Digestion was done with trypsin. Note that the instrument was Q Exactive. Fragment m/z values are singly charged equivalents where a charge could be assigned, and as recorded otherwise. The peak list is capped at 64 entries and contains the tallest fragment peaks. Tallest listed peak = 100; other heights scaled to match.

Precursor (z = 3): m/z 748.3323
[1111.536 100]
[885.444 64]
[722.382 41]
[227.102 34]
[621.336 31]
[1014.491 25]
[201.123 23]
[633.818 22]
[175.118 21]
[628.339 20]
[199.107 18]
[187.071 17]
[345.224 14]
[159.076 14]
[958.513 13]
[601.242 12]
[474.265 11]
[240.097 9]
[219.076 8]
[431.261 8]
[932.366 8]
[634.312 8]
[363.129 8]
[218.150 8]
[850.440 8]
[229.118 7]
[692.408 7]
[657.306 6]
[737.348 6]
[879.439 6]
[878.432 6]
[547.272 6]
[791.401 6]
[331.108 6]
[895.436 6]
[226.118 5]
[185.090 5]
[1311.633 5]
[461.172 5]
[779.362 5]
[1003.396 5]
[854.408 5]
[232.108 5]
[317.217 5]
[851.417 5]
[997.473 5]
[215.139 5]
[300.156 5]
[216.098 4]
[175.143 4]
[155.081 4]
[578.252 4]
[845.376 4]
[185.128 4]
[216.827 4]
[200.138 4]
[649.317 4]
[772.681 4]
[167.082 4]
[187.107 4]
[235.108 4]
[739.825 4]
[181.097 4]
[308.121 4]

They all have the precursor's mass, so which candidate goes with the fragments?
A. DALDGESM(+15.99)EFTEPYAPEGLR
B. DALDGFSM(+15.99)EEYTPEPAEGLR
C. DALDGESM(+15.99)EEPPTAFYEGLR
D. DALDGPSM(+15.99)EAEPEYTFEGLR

D

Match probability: 99%
Explained peaks: 175.118 [y1]; 345.224 [y3]; 474.265 [y4]; 621.336 [y5]; 722.382 [y6]; 885.444 [y7]; 1014.491 [y8]; 1111.536 [y9]; 1311.633 [y11]; 187.071 [b2]; 300.156 [b3]; 932.366 [b9]; 1003.396 [b10]; 547.272 [y9-H2O(2+)]; 159.076 [a2]; 155.081 [internal GP]; 167.082 [internal PS-H2O]; 185.090 [internal PS]; 185.128 [internal AL]; 199.107 [internal EP-CO]; 201.123 [internal LD-CO]; 227.102 [internal EP]; 229.118 [internal LD]; 461.172 [internal PSM(+15.99)E]